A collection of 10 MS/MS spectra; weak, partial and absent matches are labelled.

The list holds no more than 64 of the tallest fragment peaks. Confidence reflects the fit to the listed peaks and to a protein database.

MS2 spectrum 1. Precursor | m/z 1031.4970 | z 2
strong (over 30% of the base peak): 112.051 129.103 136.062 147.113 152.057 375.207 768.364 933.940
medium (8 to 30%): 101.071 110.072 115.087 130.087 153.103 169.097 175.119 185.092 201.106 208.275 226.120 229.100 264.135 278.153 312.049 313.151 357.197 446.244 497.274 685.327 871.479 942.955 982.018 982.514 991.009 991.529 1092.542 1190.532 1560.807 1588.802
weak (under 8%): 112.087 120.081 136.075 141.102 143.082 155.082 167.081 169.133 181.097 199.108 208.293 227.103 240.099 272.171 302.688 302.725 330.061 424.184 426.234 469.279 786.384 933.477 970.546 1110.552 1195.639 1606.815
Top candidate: AEQEART(ph)PVQPTGGLAPMK picked at isotope +1, 0.90
Modified residues: phosphorylation on T7
Elemental formula: C84H142N25O31PS
Backbone bonds with an ion: 7 of 18
Source protein: Pre-mRNA splicing factor (NCU01913, Q7SH93)
Order not fixed by the main ion series: A1-R6, P8-Q10, P11-L15
Assignments:
147.113,y1
278.153,y2
375.207,y3
446.244,y4
871.479,y9
1195.639,y12
685.327,b6
1190.532,b10
129.103,y1-H2O
130.087,y1-NH3
357.197,y3-H2O
982.514,y10-NH3
768.364,b7-H3PO4
1092.542,b10-H3PO4
1588.802,b16-H3PO4
982.018,precursor-H3PO4++
313.151,int. PTGG
426.234,int. VQPT
497.274,int. PTGGLA
101.071,imm. Q
112.087,imm. R-NH3

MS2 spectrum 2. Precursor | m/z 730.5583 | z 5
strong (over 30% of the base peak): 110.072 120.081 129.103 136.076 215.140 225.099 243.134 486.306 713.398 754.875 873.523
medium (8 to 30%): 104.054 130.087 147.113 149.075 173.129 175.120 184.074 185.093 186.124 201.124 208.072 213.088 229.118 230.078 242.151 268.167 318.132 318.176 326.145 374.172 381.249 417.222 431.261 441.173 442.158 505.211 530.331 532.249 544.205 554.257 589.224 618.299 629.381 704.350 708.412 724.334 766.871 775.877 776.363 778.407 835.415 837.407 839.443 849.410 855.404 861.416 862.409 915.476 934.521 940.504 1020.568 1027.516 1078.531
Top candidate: SHTDITSLIVSHDSGFLDNVTTDIYHYEPNKK picked at isotope +2, 0.75; or SHTDITSLIVSHDSGFLDN(deam)VTTDIYHYEPNKK picked at isotope +1, 0.10
Source protein: Elongation factor 3 (NCU09903, Q7S0E4)
Assignments under the best match:
147.113,y1
486.306,y4
778.407,y6
915.476,y7
1078.531,y8
704.350,y11++
754.875,y12++
861.416,y14++
225.099,b2
326.145,b3
441.173,b4
554.257,b5
775.877,b15++
849.410,b16++
129.103,y1-H2O
130.087,y1-NH3
724.334,b7-H2O
837.407,b8-H2O
766.871,b15-H2O++
173.129,int. SL-CO
201.124,int. SL
215.140,int. IT
229.118,int. DI
230.078,int. DN
318.132,int. TTD
110.072,imm. H
120.081,imm. F
136.076,imm. Y

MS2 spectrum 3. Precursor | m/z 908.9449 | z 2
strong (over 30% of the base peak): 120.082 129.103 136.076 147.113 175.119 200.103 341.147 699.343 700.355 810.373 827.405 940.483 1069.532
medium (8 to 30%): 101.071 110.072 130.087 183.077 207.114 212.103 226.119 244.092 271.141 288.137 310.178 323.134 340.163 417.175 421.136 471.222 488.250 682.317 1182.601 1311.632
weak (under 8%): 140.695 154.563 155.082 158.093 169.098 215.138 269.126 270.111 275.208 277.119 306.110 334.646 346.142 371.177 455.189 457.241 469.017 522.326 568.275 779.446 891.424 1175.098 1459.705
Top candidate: AQASFELEIQPNPSER picked at isotope +1, 0.99
Modified residues: none
Elemental formula: C78H122N22O28
Backbone bonds with an ion: 10 of 15
Source protein: Nucleoporin NUP188 (NCU00199, Q7RXM6)
Order not fixed by the main ion series: A1-Q2, S4-F5, P11-N12, P13-E15
Assignments:
175.119,y1
488.250,y4
699.343,y6
827.405,y7
940.483,y8
1069.532,y9
1182.601,y10
1311.632,y11
200.103,b2
271.141,b3
158.093,y1-NH3
471.222,y4-NH3
682.317,y6-NH3
810.373,y7-NH3
183.077,b2-NH3
340.163,b4-H2O
341.147,b4-NH3
212.103,int. PN
226.119,int. QP
277.119,int. FE
101.071,imm. Q
120.082,imm. F

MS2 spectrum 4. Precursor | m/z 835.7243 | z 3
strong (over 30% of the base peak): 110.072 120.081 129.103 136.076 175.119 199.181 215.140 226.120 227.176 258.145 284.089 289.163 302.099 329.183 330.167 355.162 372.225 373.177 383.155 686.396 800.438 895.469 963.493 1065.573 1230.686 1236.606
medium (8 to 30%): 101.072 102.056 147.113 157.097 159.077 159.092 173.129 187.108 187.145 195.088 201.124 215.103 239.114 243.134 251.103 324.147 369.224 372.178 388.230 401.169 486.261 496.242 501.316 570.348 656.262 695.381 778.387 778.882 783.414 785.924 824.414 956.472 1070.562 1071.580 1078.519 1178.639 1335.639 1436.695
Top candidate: EGDVIC(cam)AWHTVSADYNGQLVNR picked at isotope +1, 0.99
Modified residues: carbamidomethylation on C6
Elemental formula: C107H162N32O36S
Backbone bonds with an ion: 12 of 21
Source protein: DNA-directed RNA polymerase I subunit RPA2 (acr-2, O74633)
Order not fixed by the main ion series: E1-D3, I5-H9, T10-V11, S12-A13, G17-Q18
Assignments:
175.119,y1
289.163,y2
388.230,y3
501.316,y4
686.396,y6
800.438,y7
963.493,y8
1078.519,y9
1236.606,y11
1436.695,y13
302.099,b3
401.169,b4
783.414,y7-NH3
778.387,y14-H2O++
778.882,y14-NH3++
284.089,b3-H2O
383.155,b4-H2O
496.242,b5-H2O
656.262,b6-H2O
102.056,a1
159.077,a2
173.129,int. TV-CO
187.108,int. VS
201.124,int. TV
215.103,int. DV
239.114,int. HT
258.145,int. VSA
324.147,int. WH
101.072,imm. Q
110.072,imm. H
136.076,imm. Y
159.092,imm. W

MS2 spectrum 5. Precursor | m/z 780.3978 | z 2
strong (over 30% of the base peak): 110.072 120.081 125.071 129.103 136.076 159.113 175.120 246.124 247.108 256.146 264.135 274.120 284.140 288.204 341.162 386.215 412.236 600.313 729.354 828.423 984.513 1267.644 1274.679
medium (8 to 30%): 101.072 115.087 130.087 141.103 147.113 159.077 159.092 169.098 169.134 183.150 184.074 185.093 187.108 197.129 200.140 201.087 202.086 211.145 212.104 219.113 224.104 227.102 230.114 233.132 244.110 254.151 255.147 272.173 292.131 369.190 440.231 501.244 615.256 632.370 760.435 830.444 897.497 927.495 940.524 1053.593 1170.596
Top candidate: QTDGFLHQLASSVR picked at isotope +1, 0.70
Assignments:
175.120,y1
632.370,y6
760.435,y7
897.497,y8
230.114,b2
212.104,b2-H2O
101.072,a1
110.072,imm. H
120.081,imm. F

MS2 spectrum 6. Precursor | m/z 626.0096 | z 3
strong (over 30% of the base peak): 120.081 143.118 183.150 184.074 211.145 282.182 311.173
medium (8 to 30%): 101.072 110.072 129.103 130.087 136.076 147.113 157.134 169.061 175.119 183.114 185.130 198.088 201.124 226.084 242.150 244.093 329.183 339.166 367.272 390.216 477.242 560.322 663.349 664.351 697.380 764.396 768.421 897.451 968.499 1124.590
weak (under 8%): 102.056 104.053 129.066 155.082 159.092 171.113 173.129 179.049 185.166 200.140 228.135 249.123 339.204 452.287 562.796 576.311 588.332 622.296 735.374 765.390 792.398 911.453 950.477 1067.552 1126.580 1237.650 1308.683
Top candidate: EGGIPLAIGVAEAHGLGWK picked at isotope +1, 0.99
Modified residues: none
Elemental formula: C86H135N23O24
Backbone bonds with an ion: 12 of 18
Source protein: Gamma-butyrobetaine dioxygenase (NCU12046, V5IKT0)
Order not fixed by the main ion series: E1-G3, I4-L6, G15-L16, G17-W18
Assignments:
147.113,y1
390.216,y3
560.322,y5
697.380,y6
768.421,y7
897.451,y8
968.499,y9
1067.552,y10
1124.590,y11
562.796,y11++
1237.650,y12
1308.683,y13
244.093,b3
129.103,y1-H2O
130.087,y1-NH3
950.477,y9-H2O
169.061,b2-H2O
226.084,b3-H2O
339.166,b4-H2O
102.056,a1
228.135,int. GGI
242.150,int. AIG
282.182,int. PLA
452.287,int. PLAIG
110.072,imm. H
159.092,imm. W

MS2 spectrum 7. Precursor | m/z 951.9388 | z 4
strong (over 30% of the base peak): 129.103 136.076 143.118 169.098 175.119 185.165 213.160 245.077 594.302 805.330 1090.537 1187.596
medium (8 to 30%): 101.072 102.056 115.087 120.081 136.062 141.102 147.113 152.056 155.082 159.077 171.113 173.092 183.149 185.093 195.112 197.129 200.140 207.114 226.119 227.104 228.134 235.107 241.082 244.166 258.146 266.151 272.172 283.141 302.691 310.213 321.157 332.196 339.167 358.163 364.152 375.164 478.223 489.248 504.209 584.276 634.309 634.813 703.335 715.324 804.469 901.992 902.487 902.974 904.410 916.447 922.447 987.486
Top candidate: no reliable match

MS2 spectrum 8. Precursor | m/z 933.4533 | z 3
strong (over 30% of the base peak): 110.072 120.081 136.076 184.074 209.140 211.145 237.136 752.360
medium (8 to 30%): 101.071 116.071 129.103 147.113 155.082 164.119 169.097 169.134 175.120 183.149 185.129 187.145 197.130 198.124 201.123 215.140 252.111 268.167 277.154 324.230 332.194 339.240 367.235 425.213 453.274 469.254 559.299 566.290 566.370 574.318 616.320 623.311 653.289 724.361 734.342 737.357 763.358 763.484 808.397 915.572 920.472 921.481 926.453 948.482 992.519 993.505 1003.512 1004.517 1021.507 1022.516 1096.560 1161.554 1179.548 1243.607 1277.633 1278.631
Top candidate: HVTIDGEPVSGSLFDFGLYFFHNAK picked at isotope +1, 0.99
Modified residues: none
Elemental formula: C132H185N31O37
Backbone bonds with an ion: 13 of 24
Source protein: Malate synthase, glyoxysomal (acu-9, P28345)
Order not fixed by the main ion series: H1-V2, T3-D5, S10-S12, L13-F16, G17-L18, Y19-F20, N23-A24
Assignments:
147.113,y1
332.194,y3
469.254,y4
616.320,y5
926.453,y7
1096.560,y9
237.136,b2
566.290,b5
623.311,b6
752.360,b7
425.213,b8++
948.482,b9
1179.548,b12
129.103,y1-H2O
201.123,y2-NH3
1022.516,y8-NH3
734.342,b7-H2O
1161.554,b12-H2O
209.140,a2
724.361,a7
169.134,int. PV-CO
187.145,int. TI-CO
197.130,int. PV
215.140,int. TI
252.111,int. HN
277.154,int. LY
110.072,imm. H
120.081,imm. F
136.076,imm. Y

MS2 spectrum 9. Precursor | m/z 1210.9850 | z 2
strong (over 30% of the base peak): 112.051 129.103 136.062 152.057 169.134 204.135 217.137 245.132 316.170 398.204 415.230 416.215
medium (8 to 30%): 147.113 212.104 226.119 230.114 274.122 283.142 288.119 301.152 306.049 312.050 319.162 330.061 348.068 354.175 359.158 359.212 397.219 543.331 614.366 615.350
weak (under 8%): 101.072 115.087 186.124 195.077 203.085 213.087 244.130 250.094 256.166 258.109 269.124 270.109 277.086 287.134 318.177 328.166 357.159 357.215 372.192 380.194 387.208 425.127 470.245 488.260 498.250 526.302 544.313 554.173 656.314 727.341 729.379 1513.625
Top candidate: LMAATQEES(ph)DEEM(ox)EDAKPNGK picked at isotope +2, 0.70; or LMAATQEES(ph)DEEM(ox)EDAKPN(deam)GK picked at isotope +1, 0.25
Source protein: FK506-binding protein 4 (fkr-4, Q7SCN0)
Assignments under the best match:
147.113,y1
204.135,y2
318.177,y3
415.230,y4
543.331,y5
614.366,y6
729.379,y7
245.132,b2
316.170,b3
387.208,b4
488.260,b5
129.103,y1-H2O
186.124,y2-H2O
301.152,y3-NH3
397.219,y4-H2O
398.204,y4-NH3
526.302,y5-NH3
470.245,b5-H2O
727.341,b7-H2O
217.137,a2
359.212,a4
226.119,int. AAT-H2O
244.130,int. AAT
269.124,int. PNG
274.122,int. MAA
359.158,int. TQE
372.192,int. AATQ
101.072,imm. Q

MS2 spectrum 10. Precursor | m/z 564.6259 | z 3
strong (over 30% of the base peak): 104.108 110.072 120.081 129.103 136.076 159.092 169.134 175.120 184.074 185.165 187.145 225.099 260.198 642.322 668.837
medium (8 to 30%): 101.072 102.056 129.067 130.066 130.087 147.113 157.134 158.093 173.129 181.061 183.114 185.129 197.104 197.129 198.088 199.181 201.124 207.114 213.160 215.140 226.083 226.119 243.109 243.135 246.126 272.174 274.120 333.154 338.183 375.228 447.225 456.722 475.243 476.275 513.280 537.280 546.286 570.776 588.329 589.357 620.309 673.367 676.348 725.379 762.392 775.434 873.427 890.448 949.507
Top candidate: QNLPVIDQSSLWNR plus a sodium ion in place of a proton (+21.982 Da), site not determined, 0.90
Source protein: Woronin body major protein (hex-1, P87252)
Assignments:
175.120,y1
475.243,y3
588.329,y4
338.183,y5++
762.392,y6
890.448,y7
570.776,y9++
620.309,y10++
668.837,y11++
725.379,y12++
243.109,b2
158.093,y1-NH3
873.427,y7-NH3
225.099,b2-H2O
226.083,b2-NH3
101.072,a1
447.225,int. PVID(na)
159.092,imm. W

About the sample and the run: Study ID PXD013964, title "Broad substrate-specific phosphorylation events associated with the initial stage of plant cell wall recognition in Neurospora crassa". Sample origin: Neurospora crassa. Enzyme: trypsin. The measurements were made on Q Exactive.